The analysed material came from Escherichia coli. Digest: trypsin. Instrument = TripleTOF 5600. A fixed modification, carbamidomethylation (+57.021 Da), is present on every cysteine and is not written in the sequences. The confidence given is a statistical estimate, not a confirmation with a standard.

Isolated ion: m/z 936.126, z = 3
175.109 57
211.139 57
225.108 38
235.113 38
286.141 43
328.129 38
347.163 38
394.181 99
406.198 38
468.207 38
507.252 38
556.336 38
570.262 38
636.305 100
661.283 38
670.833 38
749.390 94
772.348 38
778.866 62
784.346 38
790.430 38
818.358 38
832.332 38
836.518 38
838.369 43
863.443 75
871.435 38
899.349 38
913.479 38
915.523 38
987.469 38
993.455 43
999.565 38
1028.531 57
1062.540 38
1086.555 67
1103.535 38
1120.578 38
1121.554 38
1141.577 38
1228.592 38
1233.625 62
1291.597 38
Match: PLFSSHMIDLSEESLQENIEICSK (90%)
Chemical formula: C120H192N30O43S2
Matched intensity: 29%
Cleavages seen: 9 of 23
Protein match: Fructose-bisphosphate aldolase class 2 (fbaA, P0AB72)
Location: 137-160
Organism: Escherichia coli
Measured neutral mass: 2805.356 Da
Assignments: 394.181 [y3] | 507.252 [y4] | 636.305 [y5] | 749.390 [y6] | 863.443 [y7] | 913.479 [b8] | 1141.577 [b10] | 1228.592 [b11] | 1233.625 [y10]